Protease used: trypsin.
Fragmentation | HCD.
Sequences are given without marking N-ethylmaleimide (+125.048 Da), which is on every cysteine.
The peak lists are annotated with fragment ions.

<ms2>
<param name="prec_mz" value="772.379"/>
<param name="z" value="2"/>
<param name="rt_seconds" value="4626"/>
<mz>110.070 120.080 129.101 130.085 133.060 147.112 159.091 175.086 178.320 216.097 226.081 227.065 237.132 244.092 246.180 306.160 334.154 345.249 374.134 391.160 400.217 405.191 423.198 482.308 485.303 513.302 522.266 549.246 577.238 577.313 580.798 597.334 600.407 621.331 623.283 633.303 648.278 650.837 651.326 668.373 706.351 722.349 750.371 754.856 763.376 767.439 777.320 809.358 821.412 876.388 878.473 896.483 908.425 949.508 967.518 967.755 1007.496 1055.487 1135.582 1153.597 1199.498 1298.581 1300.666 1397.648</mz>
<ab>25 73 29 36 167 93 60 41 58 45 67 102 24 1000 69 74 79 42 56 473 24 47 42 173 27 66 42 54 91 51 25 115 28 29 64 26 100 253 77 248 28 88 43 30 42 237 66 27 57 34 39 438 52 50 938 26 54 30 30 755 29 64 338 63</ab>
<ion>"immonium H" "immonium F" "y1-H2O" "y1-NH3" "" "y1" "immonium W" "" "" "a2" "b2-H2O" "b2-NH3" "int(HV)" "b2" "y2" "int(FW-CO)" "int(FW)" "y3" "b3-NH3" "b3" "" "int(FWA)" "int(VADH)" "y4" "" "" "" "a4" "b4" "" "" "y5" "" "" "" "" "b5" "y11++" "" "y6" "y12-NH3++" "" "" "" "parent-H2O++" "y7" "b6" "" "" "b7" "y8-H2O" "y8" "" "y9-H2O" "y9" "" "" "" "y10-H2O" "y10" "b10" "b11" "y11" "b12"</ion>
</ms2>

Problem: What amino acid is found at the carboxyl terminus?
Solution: Lysine (K)

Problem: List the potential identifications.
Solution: {"DQFWAEVADHVVK": 0.99}

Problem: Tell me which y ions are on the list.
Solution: y1, y2, y3, y4, y5, y6, y7, y8, y9, y10 and y11.

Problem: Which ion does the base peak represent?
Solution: Peak at m/z 244.092, assigned b2: the first 2 residues (DQ), charge 1+.